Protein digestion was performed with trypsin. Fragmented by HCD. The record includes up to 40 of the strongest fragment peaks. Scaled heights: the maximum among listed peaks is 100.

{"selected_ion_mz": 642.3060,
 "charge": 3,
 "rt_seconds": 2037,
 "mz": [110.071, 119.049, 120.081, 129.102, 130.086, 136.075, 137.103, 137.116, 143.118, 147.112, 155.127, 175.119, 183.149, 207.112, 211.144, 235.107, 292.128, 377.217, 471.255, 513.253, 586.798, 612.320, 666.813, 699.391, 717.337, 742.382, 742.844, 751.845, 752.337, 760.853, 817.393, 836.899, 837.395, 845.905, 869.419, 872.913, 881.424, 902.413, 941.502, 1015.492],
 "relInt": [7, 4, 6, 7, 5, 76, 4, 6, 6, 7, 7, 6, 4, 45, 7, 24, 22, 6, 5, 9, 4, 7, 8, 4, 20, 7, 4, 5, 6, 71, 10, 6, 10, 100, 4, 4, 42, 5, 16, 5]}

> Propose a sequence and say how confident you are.
YAGLSTC(cam)FRQEVGSHGR (prob. 99%)

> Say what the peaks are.
110.07 [immonium H], 120.08 [immonium F], 136.08 [immonium Y], 175.12 [y1], 207.11 [a2], 235.11 [b2], 292.13 [b3], 513.25 [y5], 586.80 [y10^2], 612.32 [y6], 666.81 [y11^2], 717.34 [y12^2], 751.85 [y13-H2O^2], 752.34 [y13-NH3^2], 760.85 [y13^2], 817.39 [y14^2], 836.90 [y15-H2O^2], 837.40 [y15-NH3^2], 845.91 [y15^2], 869.42 [y8], 872.91 [y16-NH3^2], 881.42 [y16^2]

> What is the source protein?
Serine--tRNA ligase, cytoplasmic (SARS1, P49591), residues 294 to 310.